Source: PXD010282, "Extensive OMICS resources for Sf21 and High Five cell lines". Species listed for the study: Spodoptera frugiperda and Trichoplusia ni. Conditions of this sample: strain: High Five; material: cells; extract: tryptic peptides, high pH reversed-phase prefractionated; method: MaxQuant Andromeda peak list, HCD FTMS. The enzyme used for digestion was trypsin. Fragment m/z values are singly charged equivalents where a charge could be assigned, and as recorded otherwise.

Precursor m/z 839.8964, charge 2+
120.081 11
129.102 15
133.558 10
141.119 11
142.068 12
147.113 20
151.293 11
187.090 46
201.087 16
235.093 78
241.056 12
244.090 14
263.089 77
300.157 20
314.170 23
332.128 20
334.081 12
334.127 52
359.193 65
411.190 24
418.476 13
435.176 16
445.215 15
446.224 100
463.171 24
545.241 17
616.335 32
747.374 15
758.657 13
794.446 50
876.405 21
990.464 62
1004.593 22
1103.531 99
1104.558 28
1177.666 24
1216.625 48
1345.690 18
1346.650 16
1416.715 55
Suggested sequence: MMAEILNEMGISPDK, confident, 99%
Modifications: none | Formula: C70H119N17O24S3 | Precursor mass error: +0.4 ppm | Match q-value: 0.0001 | Precursor neutral mass: 1677.778 Da | Residues whose order the peaks leave open: G10-I11, P13-D14
Interpreted peaks: 129.102: y1-H2O; 147.113: y1; 201.087: internal-AE; 235.093: a2; 263.089: b2; 314.170: internal-AEI; 332.128: internal-MAE; 334.127: b3; 359.193: y3; 435.176: a4; 445.215: internal-MAEI; 446.224: y4; 463.171: b4; 616.335: y6; 747.374: y7; 876.405: y8; 990.464: y9; 1103.531: y10; 1216.625: y11; 1345.690: y12; 1416.715: y13